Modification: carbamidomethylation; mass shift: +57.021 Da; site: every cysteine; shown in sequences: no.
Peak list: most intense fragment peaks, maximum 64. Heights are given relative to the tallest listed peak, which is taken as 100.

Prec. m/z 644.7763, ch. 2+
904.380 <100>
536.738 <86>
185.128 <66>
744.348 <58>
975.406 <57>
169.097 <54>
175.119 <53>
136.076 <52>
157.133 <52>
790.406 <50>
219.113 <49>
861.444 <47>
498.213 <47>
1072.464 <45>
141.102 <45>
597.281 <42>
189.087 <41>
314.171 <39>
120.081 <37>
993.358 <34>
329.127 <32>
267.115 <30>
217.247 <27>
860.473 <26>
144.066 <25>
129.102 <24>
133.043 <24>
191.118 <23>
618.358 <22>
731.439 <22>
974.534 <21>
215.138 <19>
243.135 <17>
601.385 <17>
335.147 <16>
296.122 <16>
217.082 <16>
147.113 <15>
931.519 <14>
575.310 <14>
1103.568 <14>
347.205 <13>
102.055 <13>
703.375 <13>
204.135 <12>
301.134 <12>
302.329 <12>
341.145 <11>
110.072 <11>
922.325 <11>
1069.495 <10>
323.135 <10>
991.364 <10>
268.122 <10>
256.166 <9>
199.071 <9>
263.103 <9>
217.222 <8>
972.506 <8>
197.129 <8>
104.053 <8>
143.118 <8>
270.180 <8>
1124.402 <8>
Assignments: 175.119 y1 | 335.147 y2 | 498.213 y3 | 597.281 y4 | 744.348 y5 | 904.380 y6 | 1072.464 y8 | 536.738 y8²⁺ | 217.082 b2 | 199.071 b2-H2O | 296.122 b3-H2O | 189.087 a2 | 329.127 int. PAC | 120.081 imm F | 133.043 imm C(cam) | 136.076 imm Y
Sequences that fit:
1. DTPACFVYCR (prob. 99%)
Modified residues: only the fixed ones
Molecular formula: C55H81N15O17S2
Calculated mass: 1287.5376 Da
Backbone bonds with an ion: 7 of 9
Residues the ladder does not order: D1-T2, P3-A4

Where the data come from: The biological material was derived from Giardia duodenalis assemblage B. Proteins were subjected to digestion with trypsin. How were the spectra acquired? On Q Exactive HF, using HCD.